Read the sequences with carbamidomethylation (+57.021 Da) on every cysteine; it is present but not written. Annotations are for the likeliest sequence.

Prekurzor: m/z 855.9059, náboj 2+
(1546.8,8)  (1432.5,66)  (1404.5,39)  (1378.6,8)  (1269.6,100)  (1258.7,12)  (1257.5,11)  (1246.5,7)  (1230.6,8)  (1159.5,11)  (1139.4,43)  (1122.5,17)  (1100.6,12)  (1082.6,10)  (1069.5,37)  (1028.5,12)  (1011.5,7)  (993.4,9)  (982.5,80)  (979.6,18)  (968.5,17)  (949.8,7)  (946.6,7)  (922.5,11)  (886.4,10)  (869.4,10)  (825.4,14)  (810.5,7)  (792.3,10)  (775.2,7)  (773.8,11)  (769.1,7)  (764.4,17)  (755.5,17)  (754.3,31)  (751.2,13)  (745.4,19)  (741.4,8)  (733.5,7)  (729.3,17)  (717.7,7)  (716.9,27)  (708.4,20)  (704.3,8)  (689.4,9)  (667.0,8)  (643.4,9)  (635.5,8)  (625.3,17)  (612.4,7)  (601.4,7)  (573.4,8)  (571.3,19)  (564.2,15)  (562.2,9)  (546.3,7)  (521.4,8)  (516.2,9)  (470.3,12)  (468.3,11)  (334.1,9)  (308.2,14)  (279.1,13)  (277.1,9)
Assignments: y2 at 279.1; y4 at 571.3; y6 at 729.3; b6 at 625.3; b7 at 754.3; b8 at 869.4; b9 at 982.5; b10 at 1069.5; b12 at 1269.6; b12^2 at 635.5; b13 at 1432.5; b13^2 at 716.9; b11-H2O at 1122.5
Proposed sequence: HTDGTLEDLSAEYLF
Assignment confidence: 0.99
Lower-ranked matches: none found
Modified residues: none; Calculated mass: 1709.7784 Da; Error: +11.0 ppm; Share of listed intensity explained: 43%; Neutral mass: 1709.797 Da

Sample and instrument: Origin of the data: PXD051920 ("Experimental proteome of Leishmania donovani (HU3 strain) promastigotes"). This one is from Leishmania donovani. Conditions of this sample: strain: HU3; material: promastigote cells; time: mid-logarithmic growth phase; medium: RPMI with 10% fetal bovine serum and hemin. Digest: trypsin. Instrument: LTQ Orbitrap Velos. MS2 resolution: low (0.5 m/z tolerance).